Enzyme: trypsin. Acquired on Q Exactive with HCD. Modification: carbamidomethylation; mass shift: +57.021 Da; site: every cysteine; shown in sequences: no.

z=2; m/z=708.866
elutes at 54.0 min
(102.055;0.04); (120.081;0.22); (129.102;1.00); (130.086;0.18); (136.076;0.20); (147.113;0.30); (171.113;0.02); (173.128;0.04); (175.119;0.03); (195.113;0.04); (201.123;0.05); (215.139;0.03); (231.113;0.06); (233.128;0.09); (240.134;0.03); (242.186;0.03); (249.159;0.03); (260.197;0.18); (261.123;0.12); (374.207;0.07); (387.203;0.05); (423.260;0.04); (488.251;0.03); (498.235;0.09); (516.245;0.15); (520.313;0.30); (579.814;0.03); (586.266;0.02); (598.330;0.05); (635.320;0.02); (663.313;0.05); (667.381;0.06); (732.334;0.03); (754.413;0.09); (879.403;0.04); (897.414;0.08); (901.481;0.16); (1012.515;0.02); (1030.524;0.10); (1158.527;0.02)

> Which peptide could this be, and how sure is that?
(pyro)-QFKEFSFPYLK
Posterior probability: 99%

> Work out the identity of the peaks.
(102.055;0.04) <immonium E>; (120.081;0.22) <immonium F>; (129.102;1.00) <y1-H2O>; (130.086;0.18) <y1-NH3>; (136.076;0.20) <immonium Y>; (147.113;0.30) <y1>; (171.113;0.02) <?>; (173.128;0.04) <?>; (175.119;0.03) <?>; (195.113;0.04) <?>; (201.123;0.05) <?>; (215.139;0.03) <?>; (231.113;0.06) <a2>; (233.128;0.09) <internal-PY-CO>; (240.134;0.03) <?>; (242.186;0.03) <y2-H2O>; (249.159;0.03) <?>; (260.197;0.18) <y2>; (261.123;0.12) <internal-PY>; (374.207;0.07) <internal-PYL>; (387.203;0.05) <b3>; (423.260;0.04) <y3>; (488.251;0.03) <a4>; (498.235;0.09) <b4-H2O>; (516.245;0.15) <b4>; (520.313;0.30) <y4>; (579.814;0.03) <y9^2>; (586.266;0.02) <?>; (598.330;0.05) <?>; (635.320;0.02) <a5>; (663.313;0.05) <b5>; (667.381;0.06) <y5>; (732.334;0.03) <b6-H2O>; (754.413;0.09) <y6>; (879.403;0.04) <b7-H2O>; (897.414;0.08) <b7>; (901.481;0.16) <y7>; (1012.515;0.02) <y8-H2O>; (1030.524;0.10) <y8>; (1158.527;0.02) <?>

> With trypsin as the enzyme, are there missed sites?
1 (after K3).

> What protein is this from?
Methyltransferase MtaA/CmuA family (Cthe_2785, A3DJ55, Acetivibrio thermocellus), residues 212 to 222.

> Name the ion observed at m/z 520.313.
At m/z 520.313: y4, corresponding to the last 4 residues (PYLK), charge 1+.